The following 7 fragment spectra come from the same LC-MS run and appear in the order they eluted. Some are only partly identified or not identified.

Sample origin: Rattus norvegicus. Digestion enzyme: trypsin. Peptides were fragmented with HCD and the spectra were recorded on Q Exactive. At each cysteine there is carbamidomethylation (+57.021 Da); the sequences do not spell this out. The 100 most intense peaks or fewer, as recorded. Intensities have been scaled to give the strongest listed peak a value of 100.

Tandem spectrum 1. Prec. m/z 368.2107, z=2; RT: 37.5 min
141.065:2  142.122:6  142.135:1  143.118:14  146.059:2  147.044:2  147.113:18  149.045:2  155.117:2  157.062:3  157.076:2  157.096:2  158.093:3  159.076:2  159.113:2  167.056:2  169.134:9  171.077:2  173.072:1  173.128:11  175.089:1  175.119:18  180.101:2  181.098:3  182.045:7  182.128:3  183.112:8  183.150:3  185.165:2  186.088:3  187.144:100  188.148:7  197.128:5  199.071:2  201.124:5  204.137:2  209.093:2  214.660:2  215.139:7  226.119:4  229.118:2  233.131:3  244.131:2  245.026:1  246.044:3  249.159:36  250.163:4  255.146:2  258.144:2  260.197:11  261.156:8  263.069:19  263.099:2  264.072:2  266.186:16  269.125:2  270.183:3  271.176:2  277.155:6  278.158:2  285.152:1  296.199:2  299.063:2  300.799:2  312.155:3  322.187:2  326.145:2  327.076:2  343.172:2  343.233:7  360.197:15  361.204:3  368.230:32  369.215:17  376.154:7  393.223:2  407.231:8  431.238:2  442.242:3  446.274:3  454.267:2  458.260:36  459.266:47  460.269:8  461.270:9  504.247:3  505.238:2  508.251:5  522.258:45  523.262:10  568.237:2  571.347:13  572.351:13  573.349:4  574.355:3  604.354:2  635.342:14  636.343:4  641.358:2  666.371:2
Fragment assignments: 158.093 y1-NH3, 175.119 y1, 186.088 int(AGG), 249.159 a2, 250.163 a2 iso1, 277.155 b2, 278.158 b2 iso1, 343.172 y4-NH3, 360.197 y4, 361.204 y4 iso1, 442.242 y5-NH3, 459.266 y5, 460.269 y5 iso1, 572.351 y6, 573.349 y6 iso1
First choice: YLVAGGR (65%)

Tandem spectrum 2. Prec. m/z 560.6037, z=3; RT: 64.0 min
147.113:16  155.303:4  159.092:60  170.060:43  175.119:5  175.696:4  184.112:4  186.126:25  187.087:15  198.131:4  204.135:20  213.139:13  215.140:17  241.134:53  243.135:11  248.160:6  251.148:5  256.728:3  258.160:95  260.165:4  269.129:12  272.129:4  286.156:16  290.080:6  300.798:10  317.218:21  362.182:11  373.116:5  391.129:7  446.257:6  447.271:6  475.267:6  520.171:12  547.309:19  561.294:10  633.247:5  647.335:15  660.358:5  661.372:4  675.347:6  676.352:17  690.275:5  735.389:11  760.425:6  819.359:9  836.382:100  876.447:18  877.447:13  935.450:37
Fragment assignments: nothing assigned
First choice: no peptide assigned
Some peaks fit a peptide that may have been co-isolated: WVCETELGK, 2+, precursor 561.27. Ions: 147.113 y1, 204.135 y2, 286.156 b2, 317.218 y3, 547.309 y5, 676.352 y6, 836.382 y7, 935.450 y8

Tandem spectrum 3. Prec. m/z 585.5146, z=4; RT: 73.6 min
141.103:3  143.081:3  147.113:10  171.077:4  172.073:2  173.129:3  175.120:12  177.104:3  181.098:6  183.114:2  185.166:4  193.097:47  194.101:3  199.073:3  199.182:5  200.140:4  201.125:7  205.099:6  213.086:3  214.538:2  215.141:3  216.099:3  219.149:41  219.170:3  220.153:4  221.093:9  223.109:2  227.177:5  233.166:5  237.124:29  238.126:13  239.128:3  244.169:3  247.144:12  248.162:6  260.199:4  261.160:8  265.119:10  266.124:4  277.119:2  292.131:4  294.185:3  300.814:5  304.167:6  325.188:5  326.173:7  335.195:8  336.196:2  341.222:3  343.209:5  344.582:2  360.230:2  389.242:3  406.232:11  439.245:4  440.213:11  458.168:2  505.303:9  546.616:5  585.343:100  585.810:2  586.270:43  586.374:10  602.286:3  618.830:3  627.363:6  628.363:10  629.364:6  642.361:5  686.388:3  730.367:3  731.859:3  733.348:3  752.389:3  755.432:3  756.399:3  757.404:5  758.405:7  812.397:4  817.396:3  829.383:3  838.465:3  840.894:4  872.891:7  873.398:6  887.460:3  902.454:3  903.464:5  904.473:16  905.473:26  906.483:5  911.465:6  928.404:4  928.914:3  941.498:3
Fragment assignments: 147.113 y1, 219.149 a2, 220.153 a2 iso1, 247.144 b2, 248.162 y2, 304.167 b3, 335.195 y3, 336.196 y3 iso1, 406.232 y4, 505.303 y5, 642.361 y6, 829.383 y14++, 840.894 y15-CH4SO++, 872.891 y15++, 873.398 y15++ iso1, 928.404 b8
First choice: VFGYQSMDEDHQM[+15.9949]LHVASTK (65%); VFGYQSM[+15.9949]DEDHQMLHVASTK (35%)
Positional isomers that this scan does not fully resolve.
Protein: Sterol 12alpha-hydroxylase P450 (Cyp8b1, Q9WVT5)

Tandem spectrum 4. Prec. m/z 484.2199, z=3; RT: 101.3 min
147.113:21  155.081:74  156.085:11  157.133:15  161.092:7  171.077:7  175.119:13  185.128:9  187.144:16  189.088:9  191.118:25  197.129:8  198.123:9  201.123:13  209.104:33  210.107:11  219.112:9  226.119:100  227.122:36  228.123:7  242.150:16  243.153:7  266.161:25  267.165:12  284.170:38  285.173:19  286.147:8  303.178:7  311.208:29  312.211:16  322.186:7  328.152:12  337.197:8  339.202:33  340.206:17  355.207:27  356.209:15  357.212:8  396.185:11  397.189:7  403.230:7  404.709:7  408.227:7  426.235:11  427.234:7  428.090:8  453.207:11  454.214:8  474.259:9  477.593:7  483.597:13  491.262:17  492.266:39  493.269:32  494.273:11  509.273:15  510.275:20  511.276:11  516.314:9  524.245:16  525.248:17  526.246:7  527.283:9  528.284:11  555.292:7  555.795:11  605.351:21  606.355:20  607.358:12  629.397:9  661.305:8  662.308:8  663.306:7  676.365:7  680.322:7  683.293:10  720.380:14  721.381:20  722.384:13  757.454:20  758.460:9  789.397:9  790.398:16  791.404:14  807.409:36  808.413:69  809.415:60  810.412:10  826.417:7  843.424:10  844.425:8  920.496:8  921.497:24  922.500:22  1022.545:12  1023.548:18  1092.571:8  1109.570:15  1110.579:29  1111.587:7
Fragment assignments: nothing assigned
First choice: unidentified

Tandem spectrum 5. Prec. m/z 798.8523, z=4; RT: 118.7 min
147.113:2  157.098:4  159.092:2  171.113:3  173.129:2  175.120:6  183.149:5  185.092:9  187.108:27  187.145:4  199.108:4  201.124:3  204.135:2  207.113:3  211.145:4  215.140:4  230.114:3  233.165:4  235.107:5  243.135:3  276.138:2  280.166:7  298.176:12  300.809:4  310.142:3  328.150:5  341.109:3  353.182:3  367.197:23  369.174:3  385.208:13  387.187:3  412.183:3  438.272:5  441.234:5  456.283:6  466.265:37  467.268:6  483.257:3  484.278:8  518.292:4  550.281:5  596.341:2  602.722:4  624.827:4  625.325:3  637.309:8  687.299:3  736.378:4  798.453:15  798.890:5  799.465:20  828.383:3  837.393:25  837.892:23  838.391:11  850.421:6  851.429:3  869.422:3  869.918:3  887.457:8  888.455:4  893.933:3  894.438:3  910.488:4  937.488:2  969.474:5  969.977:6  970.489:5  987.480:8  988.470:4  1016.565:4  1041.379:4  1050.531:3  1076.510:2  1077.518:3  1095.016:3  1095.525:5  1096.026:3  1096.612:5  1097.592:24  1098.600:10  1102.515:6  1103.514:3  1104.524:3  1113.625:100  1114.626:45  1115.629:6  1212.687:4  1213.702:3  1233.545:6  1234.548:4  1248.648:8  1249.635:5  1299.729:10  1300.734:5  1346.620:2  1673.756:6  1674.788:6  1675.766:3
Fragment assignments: 175.120 y1, 276.138 b2, 550.281 y4, 602.722 b9++, 637.309 y5, 736.378 y6, 828.383 y14-H2O++, 837.393 y14++, 837.892 y14++ iso1, 838.391 y14++ iso2, 850.421 y7, 851.429 y7 iso1, 893.933 y15++, 894.438 y15++ iso1, 969.474 y8-H2O, 987.480 y8, 1041.379 b8, 1076.510 y18++, 1102.515 y9, 1103.514 y9 iso1, 1104.524 y9 iso2, 1233.545 y10, 1234.548 y10 iso1, 1346.620 y11, 1673.756 y14
First choice: M[+15.9949]KENCM[+15.9949]TNYTTIPTEIMDHNVSPFMR (99%)
Protein: Sulfotransferase 1A1 (Sult1a1, P17988)

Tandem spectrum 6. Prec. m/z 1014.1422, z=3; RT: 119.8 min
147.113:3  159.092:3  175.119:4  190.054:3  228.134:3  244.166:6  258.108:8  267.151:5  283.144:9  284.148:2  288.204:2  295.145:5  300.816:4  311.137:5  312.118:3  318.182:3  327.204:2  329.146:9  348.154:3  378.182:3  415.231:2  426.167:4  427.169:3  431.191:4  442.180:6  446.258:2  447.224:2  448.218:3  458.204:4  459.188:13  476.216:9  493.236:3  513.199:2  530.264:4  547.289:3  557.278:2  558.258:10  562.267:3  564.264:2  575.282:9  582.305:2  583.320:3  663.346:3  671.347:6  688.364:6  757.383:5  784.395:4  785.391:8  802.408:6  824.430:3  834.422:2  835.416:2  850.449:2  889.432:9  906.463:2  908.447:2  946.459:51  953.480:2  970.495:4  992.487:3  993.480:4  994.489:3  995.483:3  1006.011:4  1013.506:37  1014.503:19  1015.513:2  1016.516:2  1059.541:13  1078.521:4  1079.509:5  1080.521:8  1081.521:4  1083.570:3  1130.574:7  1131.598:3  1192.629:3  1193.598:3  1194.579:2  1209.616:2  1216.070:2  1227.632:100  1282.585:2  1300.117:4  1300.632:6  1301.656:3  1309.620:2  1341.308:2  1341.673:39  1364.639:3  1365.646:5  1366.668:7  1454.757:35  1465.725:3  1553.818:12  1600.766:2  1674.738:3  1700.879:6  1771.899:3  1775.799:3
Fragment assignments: 159.092 immonium W, 175.119 y1, 267.151 a2, 288.204 y2, 295.145 b2, 378.182 b3-CH4SO, 442.180 b3, 583.320 y5, 1216.070 y21++, 1282.585 y11, 1300.117 y23++, 1364.639 y24-H2O++, 1366.668 b11, 1674.738 y15, 1775.799 y16
First choice: FFM[+15.9949]PAWNLEITGTYAQTEM[+15.9949]GHGTHLR (90%)

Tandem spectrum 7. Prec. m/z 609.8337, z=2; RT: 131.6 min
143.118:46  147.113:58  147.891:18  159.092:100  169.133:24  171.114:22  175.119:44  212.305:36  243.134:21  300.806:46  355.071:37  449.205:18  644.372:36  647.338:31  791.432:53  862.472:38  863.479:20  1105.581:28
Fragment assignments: 143.118 a2, 159.092 immonium W, 171.114 b2, 175.119 y1, 243.134 int(LE), 644.372 y6, 791.432 y7, 862.472 y8, 863.479 y8 iso1, 1105.581 y10
First choice: IGWAFGLGLER (95%)
Protein: Phenylalanine--tRNA ligase, mitochondrial (Fars2, Q6AYQ3)